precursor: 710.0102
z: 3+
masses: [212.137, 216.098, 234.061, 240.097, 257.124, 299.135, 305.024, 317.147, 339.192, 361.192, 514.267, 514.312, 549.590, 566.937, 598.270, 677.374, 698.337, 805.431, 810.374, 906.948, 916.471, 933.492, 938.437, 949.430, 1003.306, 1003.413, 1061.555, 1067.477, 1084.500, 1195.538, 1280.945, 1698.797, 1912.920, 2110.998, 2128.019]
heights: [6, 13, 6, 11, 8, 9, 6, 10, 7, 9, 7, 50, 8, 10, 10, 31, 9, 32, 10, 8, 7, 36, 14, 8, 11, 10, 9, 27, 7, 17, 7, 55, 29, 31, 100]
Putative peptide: TNTLHENQEQQQYPNKR
Reliability: 0.99
Mods: none; Molecular formula: C88H138N30O32; Calculated mass: 2127.0093 Da; Error: -0.3 ppm; Intensity explained: 76%; Cleavages seen: 10 of 16; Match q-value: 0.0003; Protein match: DNA repair and recombination protein RAD52 (RAD52, P06778); Location: 185-201; Protein's organism: Saccharomyces cerevisiae; Stretches of unproven order: T1-N2, H5-N7, P14-R17
Peak assignments:
216.098 b2
257.124 int(QQ)
299.135 b3-H2O
317.147 b3
339.192 y5++
514.312 y4
598.270 b10++
677.374 y5
805.431 y6
810.374 b7
916.471 y7-NH3
933.492 y7
938.437 b8
1061.555 y8
1067.477 b9
1195.538 b10
1698.797 y13
1912.920 y15
2128.019 prec

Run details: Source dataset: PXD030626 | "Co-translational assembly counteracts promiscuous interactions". The analysed material came from Saccharomyces cerevisiae. Experimental condition: material: affinity pull-down eluate. Proteins were proteolysed with trypsin. Note that the instrument was Orbitrap Fusion Lumos. Fragment m/z values are singly charged equivalents where a charge could be assigned, and as recorded otherwise.